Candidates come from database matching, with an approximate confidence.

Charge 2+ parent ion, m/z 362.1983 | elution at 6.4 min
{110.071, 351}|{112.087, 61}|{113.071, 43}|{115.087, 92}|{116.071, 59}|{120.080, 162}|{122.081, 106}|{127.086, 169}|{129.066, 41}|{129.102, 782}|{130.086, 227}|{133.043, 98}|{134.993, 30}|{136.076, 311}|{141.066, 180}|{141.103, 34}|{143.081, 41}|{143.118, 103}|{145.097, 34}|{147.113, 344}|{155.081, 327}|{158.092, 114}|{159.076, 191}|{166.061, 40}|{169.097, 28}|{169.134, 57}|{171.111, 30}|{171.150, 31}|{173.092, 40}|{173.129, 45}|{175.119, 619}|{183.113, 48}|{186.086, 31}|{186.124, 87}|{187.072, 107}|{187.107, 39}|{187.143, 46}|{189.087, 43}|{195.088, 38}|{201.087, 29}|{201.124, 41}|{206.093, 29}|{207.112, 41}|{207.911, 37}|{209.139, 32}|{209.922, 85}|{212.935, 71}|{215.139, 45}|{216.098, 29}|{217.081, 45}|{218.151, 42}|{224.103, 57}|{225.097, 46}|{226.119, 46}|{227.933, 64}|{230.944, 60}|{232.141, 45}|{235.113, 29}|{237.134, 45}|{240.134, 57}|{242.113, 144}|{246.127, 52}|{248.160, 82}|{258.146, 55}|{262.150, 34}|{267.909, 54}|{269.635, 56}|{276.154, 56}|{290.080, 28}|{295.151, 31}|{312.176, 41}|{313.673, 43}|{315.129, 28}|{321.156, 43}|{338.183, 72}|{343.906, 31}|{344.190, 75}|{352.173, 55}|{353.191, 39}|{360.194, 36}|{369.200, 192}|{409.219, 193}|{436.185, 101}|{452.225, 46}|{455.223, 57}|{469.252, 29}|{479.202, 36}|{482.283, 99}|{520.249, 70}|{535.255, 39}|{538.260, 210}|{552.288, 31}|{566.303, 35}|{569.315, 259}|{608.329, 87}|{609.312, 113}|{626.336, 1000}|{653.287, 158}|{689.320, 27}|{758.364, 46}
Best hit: PGSLGHR
Estimated confidence: confident
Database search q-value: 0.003; Measured neutral mass: 722.382 Da
Annotated peaks: imm. H = 110.071; imm. R-NH3 = 112.087; a(2) = 127.086; b(2) = 155.081; y(1)-NH3 = 158.092; y(1) = 175.119; b(3)-H2O = 224.103; int. GSL-H2O = 240.134; b(3) = 242.113; int. GSL = 258.146; y(5)-H2O(2+) = 276.154; y(2)-NH3 = 295.151; y(2) = 312.176; y(6)(2+) = 313.673; y(3)-NH3 = 352.173; p-H2O(2+) = 353.191; y(3) = 369.200; y(4) = 482.283; y(5)-NH3 = 552.288; y(5) = 569.315; y(6)-H2O = 608.329; y(6)-NH3 = 609.312; y(6) = 626.336

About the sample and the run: Recorded for this sample: organism: human gut metagenome; material: feces (ex vivo cultured gut microbiota). Enzyme used for proteolysis: trypsin. Fragmentation by HCD; spectra measured on Orbitrap Exploris 480.